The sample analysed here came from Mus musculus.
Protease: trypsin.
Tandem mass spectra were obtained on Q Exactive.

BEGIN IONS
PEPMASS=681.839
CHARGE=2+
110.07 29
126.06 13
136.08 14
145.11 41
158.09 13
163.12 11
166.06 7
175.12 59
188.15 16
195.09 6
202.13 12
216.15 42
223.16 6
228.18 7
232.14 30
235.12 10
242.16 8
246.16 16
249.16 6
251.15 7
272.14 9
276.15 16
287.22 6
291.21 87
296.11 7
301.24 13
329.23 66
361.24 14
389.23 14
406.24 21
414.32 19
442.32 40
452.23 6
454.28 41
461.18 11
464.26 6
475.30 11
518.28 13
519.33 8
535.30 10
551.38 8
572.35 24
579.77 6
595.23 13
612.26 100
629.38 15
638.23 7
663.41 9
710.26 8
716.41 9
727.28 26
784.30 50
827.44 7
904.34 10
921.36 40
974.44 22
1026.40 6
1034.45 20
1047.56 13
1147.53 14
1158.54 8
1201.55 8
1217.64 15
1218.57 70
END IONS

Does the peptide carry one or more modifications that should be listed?
Yes, it carries an iTRAQ 4-plex tag on the N-terminus, deamidation on N6 and carbamidomethylation on C7.

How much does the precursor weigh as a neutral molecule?
1361.663 Da. Working: subtract the proton mass 1.00728 from the m/z, then multiply by 2.

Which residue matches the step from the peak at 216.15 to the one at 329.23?
Observed 113.08, residue mass 113.08, matched to leucine or isoleucine (L/I).

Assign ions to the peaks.
| m/z | ion |
|---|---|
| 612.26 | y(4) |
| 329.23 | b(2) |
| 175.12 | y(1) |
| 784.30 | y(6) |
| 216.15 | b(1) |
| 145.11 | intact tag |
| 442.32 | b(3) |
| 921.36 | y(7) |
| 110.07 | imm(H) |
| 727.28 | y(5) |
| 1034.45 | y(8) |
| 414.32 | a(3) |
| 188.15 | a(1) |
| 136.08 | imm(Y) |
| 1147.53 | y(9) |
| 301.24 | a(2) |
| 158.09 | y(1)-NH3 |
| 595.23 | y(4)-NH3 |
| 461.18 | y(7) 2+ |
| 904.34 | y(7)-NH3 |
| 272.14 | y(2)-NH3 |
| 710.26 | y(5)-NH3 |
| 251.15 | int(LH) |
| 195.09 | int(HG) |
| 223.16 | int(LH-CO) |
| 452.23 | y(3) |

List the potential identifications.
(+144.10)-ALLHGN(+0.98)C(+57.02)YNR - 99%